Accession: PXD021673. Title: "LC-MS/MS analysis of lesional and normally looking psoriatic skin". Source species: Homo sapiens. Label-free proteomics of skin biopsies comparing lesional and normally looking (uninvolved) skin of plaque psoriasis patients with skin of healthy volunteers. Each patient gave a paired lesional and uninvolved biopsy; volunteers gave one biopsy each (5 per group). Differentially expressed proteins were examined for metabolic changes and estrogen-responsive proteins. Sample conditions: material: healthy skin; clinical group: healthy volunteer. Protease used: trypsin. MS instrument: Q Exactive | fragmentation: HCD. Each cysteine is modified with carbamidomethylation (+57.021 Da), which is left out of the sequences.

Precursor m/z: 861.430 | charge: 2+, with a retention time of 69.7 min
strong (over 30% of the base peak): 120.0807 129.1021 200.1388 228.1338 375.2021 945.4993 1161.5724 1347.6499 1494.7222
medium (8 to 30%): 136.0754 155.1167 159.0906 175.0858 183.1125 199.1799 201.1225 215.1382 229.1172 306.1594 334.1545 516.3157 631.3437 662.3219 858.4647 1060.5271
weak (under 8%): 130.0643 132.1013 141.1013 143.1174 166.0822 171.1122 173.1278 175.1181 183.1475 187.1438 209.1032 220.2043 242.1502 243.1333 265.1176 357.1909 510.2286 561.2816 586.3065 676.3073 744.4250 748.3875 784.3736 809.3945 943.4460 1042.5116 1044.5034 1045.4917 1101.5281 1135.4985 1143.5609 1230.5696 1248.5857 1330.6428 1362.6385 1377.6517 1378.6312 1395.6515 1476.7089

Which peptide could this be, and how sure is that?
NIFWTDSNLDRIEV, confident, 99%

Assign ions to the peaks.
{"120.0807": "imm(F)", "159.0906": "imm(W)", "200.1388": "a2", "215.1382": "int IE-CO", "228.1338": "b2", "229.1172": "y2-H2O", "243.1333": "int IE", "306.1594": "int FW-CO", "334.1545": "int FW", "357.1909": "b3-H2O", "375.2021": "b3", "516.3157": "y4", "561.2816": "b4", "631.3437": "y5", "744.4250": "y6", "858.4647": "y7", "945.4993": "y8", "1042.5116": "y9-H2O", "1060.5271": "y9", "1143.5609": "y10-H2O", "1161.5724": "y10", "1347.6499": "y11", "1362.6385": "b11", "1476.7089": "y12-H2O", "1494.7222": "y12"}

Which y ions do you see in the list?
y4, y5, y6, y7, y8, y9, y10, y11 and y12.

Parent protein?
Nidogen-1 (NID1, P14543), residues 1034 to 1047.